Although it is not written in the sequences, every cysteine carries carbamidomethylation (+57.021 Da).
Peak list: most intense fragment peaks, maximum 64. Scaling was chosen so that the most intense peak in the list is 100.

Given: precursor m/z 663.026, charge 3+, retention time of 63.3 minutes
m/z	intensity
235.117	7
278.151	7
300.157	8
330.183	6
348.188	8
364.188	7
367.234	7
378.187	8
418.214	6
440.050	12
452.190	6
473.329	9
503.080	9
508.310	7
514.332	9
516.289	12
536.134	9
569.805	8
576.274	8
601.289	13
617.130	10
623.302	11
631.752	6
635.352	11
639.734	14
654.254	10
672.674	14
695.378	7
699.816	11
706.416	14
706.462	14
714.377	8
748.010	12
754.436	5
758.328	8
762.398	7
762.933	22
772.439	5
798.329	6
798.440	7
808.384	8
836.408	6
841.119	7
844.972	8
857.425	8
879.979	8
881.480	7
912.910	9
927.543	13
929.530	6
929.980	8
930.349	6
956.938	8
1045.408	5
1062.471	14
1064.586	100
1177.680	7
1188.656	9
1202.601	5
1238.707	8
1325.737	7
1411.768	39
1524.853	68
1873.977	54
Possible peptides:
- LDAYISFIHEERPGLVK: very strong, 99%
Modifications: none | Elemental formula: C92H143N23O26 | Theoretical neutral mass: 1986.0575 Da | Bond coverage: 8 of 16 | Precursor neutral mass: 1986.056 Da
Annotation: 927.54 is y8 | 1064.59 is y9 | 1177.68 is y10 | 1411.77 is y12 | 1524.85 is y13 | 762.93 is y13(2+) | 879.98 is y15(2+) | 1873.98 is y16 | 300.16 is b3 | 364.19 is internal YIS | 367.23 is internal PGLV

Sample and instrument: Peptides were produced with trypsin as the protease. The mass spectrometer used for acquisition was timsTOF Pro.